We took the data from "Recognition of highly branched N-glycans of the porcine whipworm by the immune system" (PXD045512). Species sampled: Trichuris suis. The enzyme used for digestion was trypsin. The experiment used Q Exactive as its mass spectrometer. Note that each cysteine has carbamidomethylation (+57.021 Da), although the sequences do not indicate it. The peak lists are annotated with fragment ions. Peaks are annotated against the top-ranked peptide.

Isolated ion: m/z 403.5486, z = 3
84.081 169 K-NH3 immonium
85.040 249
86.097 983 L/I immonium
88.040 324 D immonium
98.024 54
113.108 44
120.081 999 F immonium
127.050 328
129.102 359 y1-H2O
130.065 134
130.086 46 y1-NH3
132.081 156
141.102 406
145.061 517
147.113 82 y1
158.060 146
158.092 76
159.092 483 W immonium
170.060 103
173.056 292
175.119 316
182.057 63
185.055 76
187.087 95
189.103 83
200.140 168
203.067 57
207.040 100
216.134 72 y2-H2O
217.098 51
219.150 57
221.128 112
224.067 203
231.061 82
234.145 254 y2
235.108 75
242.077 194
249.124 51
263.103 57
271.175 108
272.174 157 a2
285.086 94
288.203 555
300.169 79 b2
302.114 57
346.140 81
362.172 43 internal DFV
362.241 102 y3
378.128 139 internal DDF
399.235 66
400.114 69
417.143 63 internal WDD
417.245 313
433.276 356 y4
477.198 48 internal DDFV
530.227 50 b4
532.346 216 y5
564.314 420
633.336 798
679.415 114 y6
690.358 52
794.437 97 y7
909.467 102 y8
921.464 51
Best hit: LWDDFVAKSK, probability 99%
Modifications: none | Elemental formula: C57H85N13O16 | Calculated monoisotopic mass: 1207.6237 Da | Backbone bonds with an ion: 8 of 9 | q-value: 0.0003 | Measured neutral mass: 1207.624 Da | Order taken from the database: L1-W2